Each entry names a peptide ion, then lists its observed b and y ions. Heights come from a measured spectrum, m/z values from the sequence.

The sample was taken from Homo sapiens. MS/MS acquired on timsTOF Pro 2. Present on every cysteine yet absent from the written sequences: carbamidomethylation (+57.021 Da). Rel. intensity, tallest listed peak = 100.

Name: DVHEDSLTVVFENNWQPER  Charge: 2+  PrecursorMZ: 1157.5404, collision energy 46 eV
352.162 57 b3
401.214 100 y3
481.204 20 b4
529.273 78 y4
596.231 86 b5
683.263 27 b6
796.347 41 b7
829.395 20 y6
897.395 47 b8
943.438 47 y7
996.463 51 b9
1072.481 57 y8
1095.532 86 b10
1219.549 41 y9
1318.617 61 y10

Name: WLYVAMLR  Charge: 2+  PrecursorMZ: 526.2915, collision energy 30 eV
300.171 31 b2
419.243 17 y3
490.281 35 y4
589.349 27 y5
752.412 100 y6
764.380 16 b6
865.496 39 y7

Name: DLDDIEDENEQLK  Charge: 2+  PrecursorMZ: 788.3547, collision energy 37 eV
229.118 33 b2
260.197 21 y2
344.145 100 b3
388.255 51 y3
459.172 77 b4
517.298 35 y4
572.256 25 b5
631.341 22 y5
701.299 24 b6
760.384 35 y6
816.326 12 b7
875.411 31 y7
945.368 13 b8
1004.453 50 y8
1059.411 11 b9
1117.537 23 y9
1232.564 33 y10
1347.591 22 y11

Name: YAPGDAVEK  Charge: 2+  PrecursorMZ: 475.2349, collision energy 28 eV
235.108 22 b2
276.155 6 y2
375.224 13 y3
446.261 11 y4
504.209 11 b5
561.288 12 y5
618.309 22 y6
715.362 100 y7
786.399 21 y8